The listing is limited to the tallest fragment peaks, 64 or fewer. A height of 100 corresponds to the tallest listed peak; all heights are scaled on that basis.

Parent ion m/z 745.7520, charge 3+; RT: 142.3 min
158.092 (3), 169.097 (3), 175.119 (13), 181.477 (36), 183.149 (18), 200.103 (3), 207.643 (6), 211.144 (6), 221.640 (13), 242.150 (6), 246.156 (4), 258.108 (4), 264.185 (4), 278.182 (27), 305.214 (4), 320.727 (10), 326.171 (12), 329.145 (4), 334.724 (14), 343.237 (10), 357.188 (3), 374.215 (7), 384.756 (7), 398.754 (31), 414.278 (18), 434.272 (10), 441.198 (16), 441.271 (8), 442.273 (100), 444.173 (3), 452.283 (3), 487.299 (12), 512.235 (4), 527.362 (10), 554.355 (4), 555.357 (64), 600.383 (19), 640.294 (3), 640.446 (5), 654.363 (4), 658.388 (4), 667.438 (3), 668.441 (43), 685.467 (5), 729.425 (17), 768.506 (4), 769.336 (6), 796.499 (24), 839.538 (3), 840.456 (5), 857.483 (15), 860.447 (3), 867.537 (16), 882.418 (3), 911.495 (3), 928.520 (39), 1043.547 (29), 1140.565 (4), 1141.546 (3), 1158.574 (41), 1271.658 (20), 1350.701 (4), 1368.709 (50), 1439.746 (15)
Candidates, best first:
1. [TMTpro]-HLLQAPLDDAQEILQAR (prob. 99%)
Calculated monoisotopic mass: 2234.2344 Da
Precursor error: -0.1 ppm
Cleavages seen: 16 of 16
Residues whose order the peaks leave open: none
Fragment matches: y1+ at 175.119; y2+ at 246.156; y3+ at 374.215; y4+ at 487.299; y5+ at 600.383; y6+ at 729.425; y7+ at 857.483; y8+ at 928.520; y9+ at 1043.547; y10+ at 1158.574; y11+ at 1271.658; y12+ at 1368.709; y13+ at 1439.746; b1+ at 442.273; b1++ at 221.640; b2+ at 555.357; b2++ at 278.182; b3+ at 668.441; b3++ at 334.724; b4+ at 796.499; b4++ at 398.754; b5+ at 867.537; b5++ at 434.272; b9++ at 654.363; y1-NH3+ at 158.092; y3-NH3+ at 357.188; y7-NH3+ at 840.456; y8-NH3+ at 911.495; y10-H2O+ at 1140.565; y10-NH3+ at 1141.546; y12-H2O+ at 1350.701; a1+ at 414.278; a2+ at 527.362; a3+ at 640.446; a4+ at 768.506; a5+ at 839.538; int AP at 169.097; int PL-CO at 183.149; int QA at 200.103; int PL at 211.144; int LQ at 242.150; int QE at 258.108; int PLD at 326.171; int AQE at 329.145; int PLDD at 441.198; int DAQE at 444.173; int PLDDA at 512.235; int PLDDAQ at 640.294; cleaved tag at 305.214

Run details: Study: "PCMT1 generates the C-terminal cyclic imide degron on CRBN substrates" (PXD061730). The study's record names Homo sapiens and Mus musculus. The sample: run type: fraction series; material: hippocampus; tmt channels: wild type and Crbn knockout mice (4 each); fraction: 10. Protease: trypsin. Setup: Orbitrap Eclipse, HCD.